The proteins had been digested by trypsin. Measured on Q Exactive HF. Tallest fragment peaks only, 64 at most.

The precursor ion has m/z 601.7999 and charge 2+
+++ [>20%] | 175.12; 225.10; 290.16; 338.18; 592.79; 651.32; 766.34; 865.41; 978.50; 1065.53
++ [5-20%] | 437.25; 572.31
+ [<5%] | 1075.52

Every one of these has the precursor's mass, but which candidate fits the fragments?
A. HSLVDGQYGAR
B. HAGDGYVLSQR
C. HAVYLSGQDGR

Selected: A, HSLVDGQYGAR. How many b and y ions does each candidate match? 9 for A, 2 for B and 2 for C.

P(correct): 99%
Peak labels: 175.12 = y1; 225.10 = b2; 338.18 = b3; 437.25 = b4; 592.79 = prec-H2O^2; 651.32 = y6; 766.34 = y7; 865.41 = y8; 978.50 = y9; 1065.53 = y10